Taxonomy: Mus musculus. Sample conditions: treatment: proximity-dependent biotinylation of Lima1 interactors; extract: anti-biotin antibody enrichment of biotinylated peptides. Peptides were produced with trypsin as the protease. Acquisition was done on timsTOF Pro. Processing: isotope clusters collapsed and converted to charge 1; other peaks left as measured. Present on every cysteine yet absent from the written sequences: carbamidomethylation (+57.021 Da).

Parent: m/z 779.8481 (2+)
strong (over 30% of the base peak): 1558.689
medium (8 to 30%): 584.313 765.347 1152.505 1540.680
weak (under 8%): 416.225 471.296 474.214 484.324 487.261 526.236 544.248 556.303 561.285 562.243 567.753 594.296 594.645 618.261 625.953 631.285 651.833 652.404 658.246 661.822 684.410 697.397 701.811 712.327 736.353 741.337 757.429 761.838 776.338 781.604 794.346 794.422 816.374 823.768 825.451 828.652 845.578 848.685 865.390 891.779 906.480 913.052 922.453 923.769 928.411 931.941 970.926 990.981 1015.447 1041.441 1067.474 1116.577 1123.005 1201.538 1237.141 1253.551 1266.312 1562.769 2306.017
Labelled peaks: 765.347 y5+, 928.411 y6+ +Y, 1015.447 y7+ +S, 1152.505 y8+ +H, 1253.551 y9+ +T, 544.248 b5+, 631.285 b6+ +S, 794.346 b7+ +Y, 567.753 y8-H2O++, 526.236 b5-H2O+, 776.338 b7-H2O+, 1558.689 prec+
Peptide call: GTFTHSYPFCWR (prob. 0.90)
Modifications: only the fixed ones
Elemental formula: C73H95N19O18S
Calculated monoisotopic mass: 1557.6823 Da
Bonds covered: 5 of 11
Species: Mus musculus
Peptide ends: one end was not made by the enzyme
Stretches of unproven order: G1-F3, P8-R12